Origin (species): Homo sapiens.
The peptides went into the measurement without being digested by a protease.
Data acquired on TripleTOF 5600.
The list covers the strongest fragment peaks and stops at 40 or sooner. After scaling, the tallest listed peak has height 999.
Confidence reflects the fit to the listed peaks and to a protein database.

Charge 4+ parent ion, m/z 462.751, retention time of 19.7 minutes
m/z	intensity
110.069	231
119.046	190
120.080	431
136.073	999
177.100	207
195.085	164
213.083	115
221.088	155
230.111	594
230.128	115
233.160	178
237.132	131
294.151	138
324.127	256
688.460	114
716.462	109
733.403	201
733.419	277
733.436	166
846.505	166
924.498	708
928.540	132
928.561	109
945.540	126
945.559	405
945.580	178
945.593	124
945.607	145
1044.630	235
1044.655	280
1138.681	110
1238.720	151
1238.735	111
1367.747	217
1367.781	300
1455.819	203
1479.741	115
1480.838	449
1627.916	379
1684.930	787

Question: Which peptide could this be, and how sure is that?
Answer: YGFIEGHVVIPRIHPN
How sure: 0.99

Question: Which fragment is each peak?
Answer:
Imm-H 110.069
Imm-F 120.080
Imm-Y 136.073
int GH 195.085
y2-NH3 213.083
b2 221.088
y2 230.111
int HV 237.132
int GHV 294.151
int EGH 324.127
y6 733.403
y7 846.505
prec^2 924.498
y8-NH3 928.540
y8 945.559
y9 1044.630
y11 1238.720
y12 1367.747
y13 1480.838
y14 1627.916
y15 1684.930